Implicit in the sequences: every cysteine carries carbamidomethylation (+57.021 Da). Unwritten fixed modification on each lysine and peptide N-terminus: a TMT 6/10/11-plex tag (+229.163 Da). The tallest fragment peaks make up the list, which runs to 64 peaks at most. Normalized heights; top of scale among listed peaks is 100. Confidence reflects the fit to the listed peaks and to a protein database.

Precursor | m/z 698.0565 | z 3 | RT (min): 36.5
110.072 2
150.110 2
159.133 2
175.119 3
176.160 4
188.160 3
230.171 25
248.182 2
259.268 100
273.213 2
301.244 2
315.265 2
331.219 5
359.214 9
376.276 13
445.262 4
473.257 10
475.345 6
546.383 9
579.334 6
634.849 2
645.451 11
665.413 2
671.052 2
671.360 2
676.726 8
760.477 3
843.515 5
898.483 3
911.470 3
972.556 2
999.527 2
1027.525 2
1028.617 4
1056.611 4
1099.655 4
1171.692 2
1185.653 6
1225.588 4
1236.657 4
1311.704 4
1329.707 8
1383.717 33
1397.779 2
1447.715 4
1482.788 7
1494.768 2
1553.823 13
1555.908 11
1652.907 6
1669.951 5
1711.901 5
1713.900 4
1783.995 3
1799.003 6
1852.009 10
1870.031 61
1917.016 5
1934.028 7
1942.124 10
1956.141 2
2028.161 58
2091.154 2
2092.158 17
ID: ENPEKEM(+15.99)DVAVK - 90%
Modified residues: oxidation on M7
Chemical formula: C82[13C]12H157N18[15N]3O29S
Share of listed intensity explained: 37%
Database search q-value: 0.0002
From protein: Regulator of sigma-W protease RasP (rasP, O31754)
Location: 246-257
Protein's organism: Bacillus subtilis
Stretches of unproven order: P3-K5
Fragment annotation: 1383.717 [b8-CH4SO], 230.171 [tag ion], 2092.158 [p], 1553.823 [b10-CH4SO], 376.276 [y1], 645.451 [y4], 1555.908 [y10-CH4SO], 473.257 [b2], 359.214 [b1], 546.383 [y3], 676.726 [p-CH4SO^3], 1482.788 [b9-CH4SO], 475.345 [y2], 1185.653 [b6], 1669.951 [y11-CH4SO], 843.515 [y6-CH4SO], 331.219 [a1], 445.262 [a2], 1028.617 [a5], 1447.715 [b8], 1056.611 [b5], 760.477 [y5], 972.556 [y7-CH4SO]

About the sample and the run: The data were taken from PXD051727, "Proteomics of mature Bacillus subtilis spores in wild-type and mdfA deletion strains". The sample analysed here came from Bacillus subtilis PY79. Experimental condition: strain: PY79; material: mature spores; extract: high pH reversed-phase peptide fraction; fraction: 2. Protein digestion was performed with trypsin. Acquisition was done on Orbitrap Fusion.